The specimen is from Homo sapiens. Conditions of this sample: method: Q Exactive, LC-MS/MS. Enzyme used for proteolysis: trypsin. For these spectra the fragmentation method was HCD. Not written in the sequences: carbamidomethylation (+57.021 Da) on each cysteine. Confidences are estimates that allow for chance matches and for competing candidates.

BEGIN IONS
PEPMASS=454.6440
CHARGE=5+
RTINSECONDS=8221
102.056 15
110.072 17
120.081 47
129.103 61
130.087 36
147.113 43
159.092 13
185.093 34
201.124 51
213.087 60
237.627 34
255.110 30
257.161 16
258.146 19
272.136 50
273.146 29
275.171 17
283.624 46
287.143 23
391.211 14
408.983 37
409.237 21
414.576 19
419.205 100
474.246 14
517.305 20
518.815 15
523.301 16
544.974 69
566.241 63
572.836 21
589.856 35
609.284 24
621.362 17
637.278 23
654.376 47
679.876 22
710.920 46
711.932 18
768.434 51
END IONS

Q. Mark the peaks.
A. immonium E = 102.056, immonium H = 110.072, immonium F = 120.081, y1-H2O = 129.103, y1-NH3 = 130.087, y1 = 147.113, internal PD-CO = 185.093, internal PD = 213.087, b2-NH3 = 255.110, y2-H2O = 257.161, y2-NH3 = 258.146, b2 = 272.136, y2 = 275.171, b4 2+ = 283.624, a3 = 391.211, b3 = 419.205, y4 = 517.305, y8 2+ = 518.815, y14 3+ = 544.974, b4 = 566.241, y10 2+ = 589.856, a5 = 609.284, b5 = 637.278, y11 2+ = 654.376, y12 2+ = 710.920, y13 2+ = 768.434

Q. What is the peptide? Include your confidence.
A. DRFM[Oxidation]APDIEAAHRLLLEQK [very strong]